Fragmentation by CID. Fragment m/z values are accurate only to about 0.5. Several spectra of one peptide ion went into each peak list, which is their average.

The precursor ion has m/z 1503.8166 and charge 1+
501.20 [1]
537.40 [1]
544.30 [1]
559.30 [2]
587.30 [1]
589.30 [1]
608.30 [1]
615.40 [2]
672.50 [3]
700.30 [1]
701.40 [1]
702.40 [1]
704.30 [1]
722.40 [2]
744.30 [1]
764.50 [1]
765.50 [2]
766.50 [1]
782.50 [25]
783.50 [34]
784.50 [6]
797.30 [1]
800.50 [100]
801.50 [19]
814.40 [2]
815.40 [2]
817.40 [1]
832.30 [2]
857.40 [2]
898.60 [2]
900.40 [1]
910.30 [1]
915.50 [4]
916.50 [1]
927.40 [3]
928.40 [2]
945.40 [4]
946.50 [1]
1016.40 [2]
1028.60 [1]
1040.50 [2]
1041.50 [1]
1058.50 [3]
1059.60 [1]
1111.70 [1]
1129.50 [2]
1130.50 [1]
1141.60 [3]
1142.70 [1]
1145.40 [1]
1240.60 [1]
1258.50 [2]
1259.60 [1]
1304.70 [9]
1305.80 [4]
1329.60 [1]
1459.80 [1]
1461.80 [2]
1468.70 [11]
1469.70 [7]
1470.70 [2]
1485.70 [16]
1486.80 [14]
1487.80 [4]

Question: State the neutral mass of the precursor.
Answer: Taking the proton mass 1.00728 off the m/z and then multiplying by 1 gives 1502.809 Da.

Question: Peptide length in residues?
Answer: 13 residues.

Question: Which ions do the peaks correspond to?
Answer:
mz,ion
800.50,y_7
915.50,y_8
1141.60,y_10
1304.70,y_11
1058.50,b_9
782.50,y_7-H2O
783.50,y_7-NH3
814.40,b_7-H2O
927.40,b_8-H2O
1485.70,precursor-H2O
784.50,y_7-NH3 iso1
801.50,y_7 iso1
916.50,y_8 iso1
1059.60,b_9 iso1
1142.70,y_10 iso1
1305.80,y_11 iso1

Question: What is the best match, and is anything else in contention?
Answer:
#1 AQYLIDQLLAEAR - 99%

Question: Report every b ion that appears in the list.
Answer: b9.